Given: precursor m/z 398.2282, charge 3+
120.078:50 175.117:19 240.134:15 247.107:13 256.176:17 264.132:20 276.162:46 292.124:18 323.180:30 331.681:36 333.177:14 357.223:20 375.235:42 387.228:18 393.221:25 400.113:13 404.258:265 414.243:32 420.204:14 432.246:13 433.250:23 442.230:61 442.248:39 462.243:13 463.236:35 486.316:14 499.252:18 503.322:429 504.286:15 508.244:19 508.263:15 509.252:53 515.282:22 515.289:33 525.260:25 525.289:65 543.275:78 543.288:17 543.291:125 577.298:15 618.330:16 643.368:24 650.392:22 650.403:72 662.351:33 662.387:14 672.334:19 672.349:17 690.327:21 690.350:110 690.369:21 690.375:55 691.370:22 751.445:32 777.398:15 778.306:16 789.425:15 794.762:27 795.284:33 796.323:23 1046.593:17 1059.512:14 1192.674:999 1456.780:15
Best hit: VRGETFVTRK (0.99)
Formula: C52H89N17O15; Calculated mass: 1191.6724 Da; Mass error: -8.1 ppm; Explained intensity: 62%; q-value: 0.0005; Protein: GDP-mannose 4,6-dehydratase (gmd, A0ABD6HI03); Location: 193-202; Taxon: Helicobacter pylori; Precursor neutral mass: 1191.663 Da; Residues whose order the peaks leave open: V1-R2, G3-E4, T8-R9
Annotated peaks: 120.078 = b2-NH3++ | 256.176 = b2+ | 357.223 = int VTR | 387.228 = y3-NH3+ | 404.258 = y3+ | 414.243 = a4+ | 442.248 = b4+ | 503.322 = y4+ | 515.282 = b9-NH3++ | 543.288 = b5+ | 650.403 = y5+ | 672.349 = b6-H2O+ | 690.350 = b6+ | 751.445 = y6+ | 789.425 = b7+ | 1046.593 = b9+ | 1192.674 = parent+

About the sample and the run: The digest was prepared with trypsin.